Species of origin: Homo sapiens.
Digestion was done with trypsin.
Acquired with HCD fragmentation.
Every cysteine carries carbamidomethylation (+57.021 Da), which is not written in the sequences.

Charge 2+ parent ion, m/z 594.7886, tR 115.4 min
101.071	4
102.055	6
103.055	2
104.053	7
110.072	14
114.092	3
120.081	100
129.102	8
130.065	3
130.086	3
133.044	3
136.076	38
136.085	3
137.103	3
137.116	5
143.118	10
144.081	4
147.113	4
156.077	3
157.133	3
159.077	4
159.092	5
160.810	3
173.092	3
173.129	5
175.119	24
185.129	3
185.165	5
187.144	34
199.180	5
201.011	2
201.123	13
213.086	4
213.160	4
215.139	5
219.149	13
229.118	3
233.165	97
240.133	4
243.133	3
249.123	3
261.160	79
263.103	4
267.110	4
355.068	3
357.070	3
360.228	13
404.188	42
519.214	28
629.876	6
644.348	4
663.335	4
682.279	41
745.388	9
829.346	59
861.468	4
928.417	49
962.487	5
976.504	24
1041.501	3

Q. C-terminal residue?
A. R (arginine).

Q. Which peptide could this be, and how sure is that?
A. FLVFYN(deam)NDR
Confidence: 98%

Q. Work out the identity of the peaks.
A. immonium F 120.081, a2 233.165, b2 261.160, y6 829.346, y7 928.417, y3 404.188, y5 682.279, immonium Y 136.076, y4 519.214, y1 175.119, b3 360.228, internal LV-28 185.165, internal LV 213.160, y8 1041.501

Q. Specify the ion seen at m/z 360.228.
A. The ion observed at m/z 360.228 is b3. It represents the first 3 residues (FLV), charge 1+.

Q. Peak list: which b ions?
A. b2 and b3.